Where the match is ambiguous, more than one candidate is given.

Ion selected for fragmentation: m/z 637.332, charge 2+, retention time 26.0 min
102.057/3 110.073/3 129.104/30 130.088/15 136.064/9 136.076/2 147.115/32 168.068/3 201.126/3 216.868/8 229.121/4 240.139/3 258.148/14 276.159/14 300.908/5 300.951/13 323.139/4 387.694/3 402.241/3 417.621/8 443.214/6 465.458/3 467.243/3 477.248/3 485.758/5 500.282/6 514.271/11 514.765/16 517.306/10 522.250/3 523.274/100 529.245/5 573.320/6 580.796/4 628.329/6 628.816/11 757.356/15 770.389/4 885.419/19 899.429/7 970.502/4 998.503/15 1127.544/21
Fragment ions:
147.115: y1
276.159: y2
517.306: y4
523.274: y8^2
229.121: b2
757.356: b6
885.419: b7
443.214: b7^2
998.503: b8
1127.544: b9
129.104: y1-H2O
130.088: y1-NH3
258.148: y2-H2O
500.282: y4-NH3
514.271: y8-H2O^2
514.765: y8-NH3^2
201.126: a2
970.502: a8
628.329: prec-H2O^2
628.816: prec-NH3^2
529.245: DQRE internal
102.057: imm E
Likeliest peptide: IDQREDQLEK
Match confidence: confident, 98%
Modifications: none | Calculated mass: 1272.6310 Da | Share of listed intensity explained: 78% | Cleavages seen: 5 of 9 | Source protein: Peptidoglycan DD-metalloendopeptidase family protein (RAK27_03145, A0AAW9JQR9) | Observed mass: 1272.649 Da | Order not shown by the fragments: I1-D2, Q3-D6

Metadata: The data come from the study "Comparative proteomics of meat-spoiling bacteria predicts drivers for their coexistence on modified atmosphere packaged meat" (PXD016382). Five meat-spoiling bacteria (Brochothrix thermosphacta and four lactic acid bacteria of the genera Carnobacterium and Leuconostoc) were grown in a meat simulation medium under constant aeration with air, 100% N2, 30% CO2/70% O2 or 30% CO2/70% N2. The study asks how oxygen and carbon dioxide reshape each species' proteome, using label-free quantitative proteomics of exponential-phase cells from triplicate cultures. Sample conditions: material: bacterial cells; medium: meat simulation medium; time: exponential growth phase. The digestion used trypsin. Instrument: Q Exactive HF-X, HCD.